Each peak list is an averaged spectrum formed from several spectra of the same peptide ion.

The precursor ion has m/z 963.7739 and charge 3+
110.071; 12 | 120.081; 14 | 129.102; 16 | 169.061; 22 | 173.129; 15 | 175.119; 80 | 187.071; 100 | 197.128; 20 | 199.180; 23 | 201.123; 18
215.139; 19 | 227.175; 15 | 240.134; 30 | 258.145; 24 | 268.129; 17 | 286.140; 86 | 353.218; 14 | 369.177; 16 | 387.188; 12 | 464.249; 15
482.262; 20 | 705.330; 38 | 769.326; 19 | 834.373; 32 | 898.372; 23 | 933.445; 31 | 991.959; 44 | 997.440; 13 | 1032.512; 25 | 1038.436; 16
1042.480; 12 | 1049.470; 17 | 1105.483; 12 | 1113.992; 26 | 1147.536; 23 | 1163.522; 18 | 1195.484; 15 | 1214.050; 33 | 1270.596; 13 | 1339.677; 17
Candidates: {"EGVITVEDGTGLQDELDVVEGM(+15.99)QFDR with a sodium ion in place of a proton (+21.982 Da); the site is not settled": "90%"}
Protein: Chaperonin GroEL (groEL, P0A6F5)
Interpreted peaks: imm(F) 120.081, b2-H2O 169.061, internal TV-CO 173.129, y1 175.119, b2 187.071, internal IT-H2O 197.128, internal TV 201.123, internal IT 215.139, a3 258.145, b3-H2O 268.129, b3 286.140, b5-H2O 482.262, y6-CH4SO 705.330, y6 769.326, y7-CH4SO 834.373, y7 898.372, y8-CH4SO 933.445, y8 997.440, y9-CH4SO 1032.512, y10-CH4SO 1147.536

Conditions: Taxon: Escherichia coli. The peptide ions were fragmented by HCD.